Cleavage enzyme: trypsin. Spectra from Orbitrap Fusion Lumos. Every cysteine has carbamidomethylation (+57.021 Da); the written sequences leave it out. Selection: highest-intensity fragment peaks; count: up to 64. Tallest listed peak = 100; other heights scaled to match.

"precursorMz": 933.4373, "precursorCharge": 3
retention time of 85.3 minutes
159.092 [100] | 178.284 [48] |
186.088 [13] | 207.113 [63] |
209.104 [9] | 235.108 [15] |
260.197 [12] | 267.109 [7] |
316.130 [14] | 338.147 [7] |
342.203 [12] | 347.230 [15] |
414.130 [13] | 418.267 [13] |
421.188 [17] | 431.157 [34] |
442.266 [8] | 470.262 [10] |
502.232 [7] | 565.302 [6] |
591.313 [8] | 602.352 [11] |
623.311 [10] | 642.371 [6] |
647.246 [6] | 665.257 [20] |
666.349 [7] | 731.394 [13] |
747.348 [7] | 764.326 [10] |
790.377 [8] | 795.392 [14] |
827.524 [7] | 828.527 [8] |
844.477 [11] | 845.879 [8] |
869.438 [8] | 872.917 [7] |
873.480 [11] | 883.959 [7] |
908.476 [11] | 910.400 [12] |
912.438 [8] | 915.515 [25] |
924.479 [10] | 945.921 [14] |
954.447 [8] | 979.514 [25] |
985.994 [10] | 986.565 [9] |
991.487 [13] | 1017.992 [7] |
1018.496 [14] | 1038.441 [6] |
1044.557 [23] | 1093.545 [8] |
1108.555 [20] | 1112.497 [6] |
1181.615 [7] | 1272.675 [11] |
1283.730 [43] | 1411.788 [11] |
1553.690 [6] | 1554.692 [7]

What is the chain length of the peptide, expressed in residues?
24 residues long.

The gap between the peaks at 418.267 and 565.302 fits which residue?
With a residue mass of 147.035, methionine (M) with oxidation matches the gap of 147.035.

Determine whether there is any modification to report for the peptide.
Yes. To report: oxidation on M20.

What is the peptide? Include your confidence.
SFWEDVKVNFDDAHEAIETM(+15.99)ASIK
Estimated confidence: 99%

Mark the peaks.
ion	m/z
Imm-W	159.09
a2	207.11
internal AH	209.10
b2	235.11
y2	260.20
internal HE	267.11
internal WE	316.13
internal AHE	338.15
y3	347.23
y4	418.27
b3	421.19
internal WED	431.16
internal DVKV	442.27
y5	565.30
y11-CH4SO^2+	591.31
y6-CH4SO	602.35
y11^2+	623.31
b5-H2O	647.25
b5	665.26
y6	666.35
y7-CH4SO	731.39
b6	764.33
y7	795.39
y8-CH4SO	844.48
b14^2+	845.88
y8	908.48
b15^2+	910.40
y9-CH4SO	915.52
b16^2+	945.92
y9	979.51
y18-CH4SO^2+	985.99
b8	991.49
y18^2+	1017.99
y18^2+ M+1	1018.50
y10-CH4SO	1044.56
y10	1108.56
y11-CH4SO	1181.62
b13	1553.69
b13 M+1	1554.69